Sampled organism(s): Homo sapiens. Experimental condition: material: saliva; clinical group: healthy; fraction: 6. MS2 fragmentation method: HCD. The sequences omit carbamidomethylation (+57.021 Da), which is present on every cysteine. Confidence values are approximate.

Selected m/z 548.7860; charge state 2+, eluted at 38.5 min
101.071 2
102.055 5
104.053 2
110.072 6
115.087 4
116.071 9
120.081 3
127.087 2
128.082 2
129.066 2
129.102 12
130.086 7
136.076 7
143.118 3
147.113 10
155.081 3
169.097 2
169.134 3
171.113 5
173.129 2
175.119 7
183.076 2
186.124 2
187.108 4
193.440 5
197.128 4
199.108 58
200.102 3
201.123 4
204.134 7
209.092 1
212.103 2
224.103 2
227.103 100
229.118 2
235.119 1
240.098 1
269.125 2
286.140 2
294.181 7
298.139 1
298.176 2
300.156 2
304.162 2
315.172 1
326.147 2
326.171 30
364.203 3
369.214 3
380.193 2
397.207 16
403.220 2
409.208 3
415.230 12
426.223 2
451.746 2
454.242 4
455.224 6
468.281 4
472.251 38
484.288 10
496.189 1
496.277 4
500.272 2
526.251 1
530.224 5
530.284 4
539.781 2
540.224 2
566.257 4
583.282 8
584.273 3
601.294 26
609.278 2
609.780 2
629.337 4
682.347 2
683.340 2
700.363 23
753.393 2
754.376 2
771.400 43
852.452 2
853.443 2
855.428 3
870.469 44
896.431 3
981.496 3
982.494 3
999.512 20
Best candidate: PEVAVEGPNGK
ID confidence: secure, 99%
Molecular formula: C47H77N13O17
Monoisotopic mass: 1095.5560 Da
Matched intensity: 79%
Backbone bonds with an ion: 9 of 10
Protein match: Neuroblast differentiation-associated protein AHNAK (AHNAK, Q09666)
Taxon: Homo sapiens
Peak assignments: 102.055 immonium E, 127.087 internal GP-CO, 129.102 y1-H2O, 130.086 y1-NH3, 143.118 internal VA-CO, 147.113 y1, 155.081 internal GP, 171.113 internal VA, 186.124 y2-H2O, 187.108 y2-NH3, 199.108 a2, 201.123 internal EV-CO, 204.134 y2, 209.092 b2-H2O, 212.103 internal PN, 227.103 b2, 229.118 internal EV, 269.125 internal GPN, 286.140 internal VEG, 298.176 a3, 300.156 internal EVA, 326.147 internal GPNG, 326.171 b3, 369.214 a4, 397.207 b4, 415.230 y4, 455.224 y5-NH3, 468.281 a5, 472.251 y5, 496.277 b5, 539.781 p-H2O++, 583.282 y6-H2O, 584.273 y6-NH3, 601.294 y6, 682.347 b7, 683.340 y7-NH3, 700.363 y7, 753.393 y8-H2O, 754.376 y8-NH3, 771.400 y8, 852.452 y9-H2O, 853.443 y9-NH3, 870.469 y9, 981.496 y10-H2O, 982.494 y10-H2O isotope, 999.512 y10